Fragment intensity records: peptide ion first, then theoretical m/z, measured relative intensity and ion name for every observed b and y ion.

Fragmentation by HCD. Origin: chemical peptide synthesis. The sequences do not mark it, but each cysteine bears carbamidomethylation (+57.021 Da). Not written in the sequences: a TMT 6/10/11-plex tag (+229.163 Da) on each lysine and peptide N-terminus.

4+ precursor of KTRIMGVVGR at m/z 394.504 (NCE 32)
<166.108, 0.060> y3++
<175.119, 0.990> y1
<232.140, 0.390> y2
<282.197, 0.270> b3+++
<294.218, 0.120> b1++
<331.209, 0.840> y3
<344.742, 0.120> b2++
<382.579, 0.250> b6+++
<415.602, 0.300> b7+++
<430.277, 0.220> y4
<448.625, 0.130> b8+++
<467.632, 0.370> b9+++
<487.299, 1.000> y5
<494.790, 0.140> y9++
<573.365, 0.200> b6++
<618.339, 0.290> y6
<622.899, 0.480> b7++
<731.423, 0.170> y7

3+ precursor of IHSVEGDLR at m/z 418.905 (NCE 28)
<175.119, 0.090> y1
<240.660, 0.390> b2++
<284.176, 0.510> b3++
<288.203, 1.000> y2
<333.710, 0.080> b4++
<343.254, 0.220> b1
<344.685, 0.010> y6++
<398.232, 0.130> b5++
<403.230, 0.020> y3
<426.742, 0.040> b6++
<456.730, 0.010> y8++
<460.251, 0.210> y4
<480.313, 0.300> b2
<484.256, 0.190> b7++
<567.345, 0.180> b3
<589.294, 0.530> y5
<666.414, 0.020> b4
<688.362, 0.120> y6
<775.394, 0.080> y7

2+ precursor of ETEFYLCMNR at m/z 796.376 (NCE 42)
<175.119, 0.660> y1
<289.162, 0.100> y2
<359.213, 0.490> b1
<420.202, 0.110> y3
<460.260, 0.220> b2
<580.233, 0.140> y4
<589.303, 0.890> b3
<693.317, 0.100> y5
<736.371, 1.000> b4
<856.380, 0.120> y6
<899.435, 0.550> b5
<1003.449, 0.160> y7
<1012.519, 0.150> b6
<1132.491, 0.040> y8
<1233.539, 0.090> y9
<1417.633, 0.040> b9

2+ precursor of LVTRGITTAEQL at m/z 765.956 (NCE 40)
<132.102, 0.260> y1
<260.160, 0.190> y2
<343.254, 0.860> b1
<389.203, 0.020> y3
<435.292, 0.060> b6++
<442.323, 0.570> b2
<485.816, 0.140> b7++
<536.340, 0.430> b8++
<543.370, 0.210> b3
<571.858, 0.460> b9++
<636.380, 1.000> b10++
<699.471, 0.100> b4
<700.409, 0.320> b11++
<756.493, 0.060> b5
<869.577, 0.040> b6
<970.625, 0.050> b7
<988.542, 0.030> y9
<1071.672, 0.100> b8
<1089.590, 0.130> y10
<1142.709, 0.110> b9
<1188.658, 0.190> y11
<1271.752, 0.200> b10

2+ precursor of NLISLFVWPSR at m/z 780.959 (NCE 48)
<175.119, 0.420> y1
<344.213, 1.000> b1
<359.204, 0.380> y3
<457.297, 0.620> b2
<545.283, 0.150> y4
<570.381, 0.370> b3
<657.413, 0.760> b4
<770.497, 0.370> b5
<917.566, 0.310> b6

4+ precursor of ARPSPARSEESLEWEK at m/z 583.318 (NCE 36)
<229.158, 0.190> b2++
<301.207, 0.030> b1
<321.200, 0.030> b4++
<322.533, 0.030> b7+++
<346.202, 0.060> y3++
<351.544, 0.010> b8+++
<376.276, 0.810> y1
<394.558, 0.090> b9+++
<437.572, 0.160> b10+++
<457.308, 0.030> b2
<466.583, 0.220> b11+++
<483.296, 0.020> b7++
<504.277, 0.170> b12+++
<505.318, 0.990> y2
<526.812, 0.010> b8++
<547.292, 0.740> b13+++
<591.333, 0.050> b9++
<609.318, 0.110> b14+++
<652.332, 0.100> b15+++
<655.854, 0.080> b10++
<677.355, 0.070> y15+++
<691.398, 0.780> y3
<699.370, 0.200> b11++
<755.912, 0.200> b12++
<796.910, 0.100> y11++
<820.440, 1.000> y4
<845.436, 0.060> y12++
<913.473, 0.130> b14++
<933.524, 0.040> y5
<937.478, 0.100> y14++
<977.995, 0.070> b15++
<1020.556, 0.050> y6
<1149.599, 0.020> y7